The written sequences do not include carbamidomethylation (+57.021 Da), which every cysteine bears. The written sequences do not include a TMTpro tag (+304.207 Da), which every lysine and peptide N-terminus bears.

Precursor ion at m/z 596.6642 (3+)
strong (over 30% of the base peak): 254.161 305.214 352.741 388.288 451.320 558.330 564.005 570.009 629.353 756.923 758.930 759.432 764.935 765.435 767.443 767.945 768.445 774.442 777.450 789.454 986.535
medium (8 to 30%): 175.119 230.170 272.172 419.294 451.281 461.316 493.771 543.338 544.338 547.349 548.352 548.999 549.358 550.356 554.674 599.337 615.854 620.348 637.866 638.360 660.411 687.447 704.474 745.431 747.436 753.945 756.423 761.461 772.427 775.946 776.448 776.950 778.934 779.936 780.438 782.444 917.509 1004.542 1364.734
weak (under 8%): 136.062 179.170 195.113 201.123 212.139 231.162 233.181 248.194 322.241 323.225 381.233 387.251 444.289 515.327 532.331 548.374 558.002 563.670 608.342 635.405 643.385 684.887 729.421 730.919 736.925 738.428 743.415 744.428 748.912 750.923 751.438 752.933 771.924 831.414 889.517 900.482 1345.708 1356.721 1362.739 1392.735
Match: RAQEQS(ph)PRK
P(correct): 98%
Modifications: phosphorylation on S6; Precursor mass error: +0.4 ppm; Matched intensity: 28%; Backbone bonds with an ion: 6 of 8; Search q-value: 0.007; Taxon: Mus musculus; Measured neutral mass: 1786.971 Da
Ion assignments: 231.162 -> b1++; 305.214 -> whole tag; 352.741 -> y3++; 387.251 -> y4-H3PO4++; 451.281 -> y5-H3PO4++; 451.320 -> y1+; 461.316 -> b1+; 493.771 -> b6-H3PO4++; 515.327 -> b2-NH3+; 564.005 -> parent-H3PO4+++; 620.348 -> b8-H3PO4++; 643.385 -> b3-NH3+; 660.411 -> b3+; 687.447 -> y3-NH3+; 704.474 -> y3+; 761.461 -> a4+; 772.427 -> b4-NH3+; 789.454 -> b4+; 889.517 -> a5+; 900.482 -> b5-NH3+; 917.509 -> b5+; 986.535 -> b6-H3PO4+

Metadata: organism=Mus musculus. Experimental condition: run type: fraction series; material: leukemia cells from xenograft; health: CRLF2-rearranged Ph-like B-cell acute lymphoblastic leukemia; treatment: ruxolitinib in vivo; extract: TiO2 phosphopeptide enrichment; mixed channels: ruxolitinib 0, 3, 7, 28, 56 days in two xenograft models; fraction: 18. The enzyme used for digestion was trypsin. Instrument: Q Exactive HF, HCD.